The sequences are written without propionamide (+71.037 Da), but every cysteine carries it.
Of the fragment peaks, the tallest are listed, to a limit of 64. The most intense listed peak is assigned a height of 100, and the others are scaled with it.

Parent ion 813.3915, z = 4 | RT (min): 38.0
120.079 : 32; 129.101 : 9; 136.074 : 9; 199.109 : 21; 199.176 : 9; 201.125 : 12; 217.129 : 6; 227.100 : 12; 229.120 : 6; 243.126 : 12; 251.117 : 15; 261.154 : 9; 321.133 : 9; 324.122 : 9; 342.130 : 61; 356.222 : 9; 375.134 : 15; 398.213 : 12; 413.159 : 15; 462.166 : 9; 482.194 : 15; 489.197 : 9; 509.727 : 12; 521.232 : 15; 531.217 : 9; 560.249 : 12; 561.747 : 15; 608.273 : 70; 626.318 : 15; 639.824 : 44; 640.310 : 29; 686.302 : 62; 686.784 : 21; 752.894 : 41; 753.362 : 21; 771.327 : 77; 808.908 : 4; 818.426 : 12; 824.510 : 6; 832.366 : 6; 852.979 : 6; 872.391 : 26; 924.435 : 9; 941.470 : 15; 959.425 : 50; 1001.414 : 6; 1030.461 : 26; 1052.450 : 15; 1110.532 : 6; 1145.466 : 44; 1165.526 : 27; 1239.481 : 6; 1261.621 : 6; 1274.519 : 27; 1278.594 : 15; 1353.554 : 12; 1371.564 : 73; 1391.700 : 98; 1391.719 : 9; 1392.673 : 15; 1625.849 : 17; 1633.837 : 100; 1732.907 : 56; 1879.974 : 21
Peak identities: y4 = 521.232 | y5 = 608.273 | y6 = 771.327 | y7 = 872.391 | y8 = 959.425 | y9 = 1030.461 | y10 = 1145.466 | y11 = 1274.519 | y12 = 1371.564 | y12²⁺ = 686.302 | b3 = 398.213 | b9 = 1052.450 | b10 = 1165.526 | b11 = 1278.594 | b12 = 1391.700 | b13²⁺ = 752.894 | b14 = 1633.837 | b15 = 1732.907 | b16 = 1879.974 | y1-H2O = 129.101 | y2-NH3 = 201.125 | y12-H2O = 1353.554 | internal EV = 229.120 | internal PED-H2O = 324.122 | internal PED = 342.130 | internal LLE = 356.222 | internal CEA = 375.134 | internal SCEA = 462.166 | internal FPED = 489.197 | immonium F = 120.079 | immonium Y = 136.074
Top hit: FLHDGDEHTLLLLEVFPEDASTYSCEAK 0.90
Molecular formula: C145H216N34O49S
Calculated mass: 3249.5176 Da
Precursor error: +5.9 ppm
Intensity explained: 71%
Bonds covered: 17 of 27
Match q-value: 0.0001
Protein: Titin (A0A8P4FY84)
Neutral mass: 3249.537 Da

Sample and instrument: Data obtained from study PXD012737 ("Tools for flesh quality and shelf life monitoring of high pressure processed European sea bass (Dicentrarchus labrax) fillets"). Sample organism: Dicentrarchus labrax. Experimental condition: run type: pooled QC. Proteins were subjected to digestion with trypsin. The peptides were measured on TripleTOF 5600.